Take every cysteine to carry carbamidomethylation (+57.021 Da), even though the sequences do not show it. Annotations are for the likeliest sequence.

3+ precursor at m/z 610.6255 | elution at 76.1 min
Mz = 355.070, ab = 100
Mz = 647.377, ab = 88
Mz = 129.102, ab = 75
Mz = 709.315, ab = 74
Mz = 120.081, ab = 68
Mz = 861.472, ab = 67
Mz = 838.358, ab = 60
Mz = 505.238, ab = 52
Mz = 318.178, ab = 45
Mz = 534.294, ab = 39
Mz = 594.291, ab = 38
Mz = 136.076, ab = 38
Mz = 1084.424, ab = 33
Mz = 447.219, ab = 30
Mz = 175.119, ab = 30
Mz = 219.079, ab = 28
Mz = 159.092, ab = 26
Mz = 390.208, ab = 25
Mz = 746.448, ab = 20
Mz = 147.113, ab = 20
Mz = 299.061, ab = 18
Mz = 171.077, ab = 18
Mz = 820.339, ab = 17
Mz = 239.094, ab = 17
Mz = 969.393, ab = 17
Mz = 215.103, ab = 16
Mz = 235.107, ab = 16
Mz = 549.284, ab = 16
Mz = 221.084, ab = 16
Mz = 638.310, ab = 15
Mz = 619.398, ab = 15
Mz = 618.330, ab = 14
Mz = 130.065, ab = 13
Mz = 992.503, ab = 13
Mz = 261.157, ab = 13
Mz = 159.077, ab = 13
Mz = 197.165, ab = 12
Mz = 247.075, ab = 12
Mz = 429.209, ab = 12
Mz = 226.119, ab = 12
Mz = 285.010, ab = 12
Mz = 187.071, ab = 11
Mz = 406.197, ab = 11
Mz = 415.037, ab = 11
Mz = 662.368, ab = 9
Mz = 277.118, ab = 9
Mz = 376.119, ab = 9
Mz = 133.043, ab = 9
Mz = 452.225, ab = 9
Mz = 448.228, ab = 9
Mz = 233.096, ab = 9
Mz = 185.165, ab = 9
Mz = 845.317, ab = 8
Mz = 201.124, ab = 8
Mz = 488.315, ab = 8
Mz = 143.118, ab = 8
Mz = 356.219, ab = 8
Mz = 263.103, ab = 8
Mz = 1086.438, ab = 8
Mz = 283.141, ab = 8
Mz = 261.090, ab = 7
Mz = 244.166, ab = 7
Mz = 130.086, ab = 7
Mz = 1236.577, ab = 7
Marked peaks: 147.113: y1 +K; 261.157: y2 +N; 318.178: y3 +G; 447.219: y4 +E; 594.291: y5 +F; 709.315: y6 +D; 838.358: y7 +E; 969.393: y8 +M; 1084.424: y9 +D; 534.294: b4; 647.377: b5 +L; 746.448: b6 +V; 861.472: b7 +D; 992.503: b8 +M; 1236.577: b10 +ED; 129.102: y1-H2O; 130.086: y1-NH3; 429.209: y4-H2O; 820.339: y7-H2O; 159.077: internal EG-CO; 187.071: internal EG; 215.103: internal VD; 219.079: internal DM-CO; 233.096: internal ME-CO; 235.107: internal DF-CO; 247.075: internal DM; 261.090: internal ME; 263.103: internal DF; 277.118: internal FE; 356.219: internal ELL; 376.119: internal DME; 406.197: internal YEL; 120.081: imm(F); 136.076: imm(Y)
ID: KYELLVDMEDFEGNK
Conf.: 99%
PTMs: none
Elemental formula: C81H124N18O28S
Theoretical neutral mass: 1828.8553 Da
Explained intensity: 64%
Bond coverage: 11 of 14
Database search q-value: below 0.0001
From protein: Fibrinogen C-terminal domain-containing protein (LOC127374614, A0A8C4DSV2)
Position in protein: 140-154
Taxon: Dicentrarchus labrax
Observed mass: 1828.855 Da
Order taken from the database: K1-L4

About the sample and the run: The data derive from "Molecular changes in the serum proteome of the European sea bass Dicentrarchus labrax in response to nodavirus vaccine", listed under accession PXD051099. The sample is from Dicentrarchus labrax. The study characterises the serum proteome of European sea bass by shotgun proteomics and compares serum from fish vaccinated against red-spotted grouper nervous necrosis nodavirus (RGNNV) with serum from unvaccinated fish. Conditions of this sample: material: blood serum. For digestion, trypsin was used. MS used: Orbitrap Exploris 480.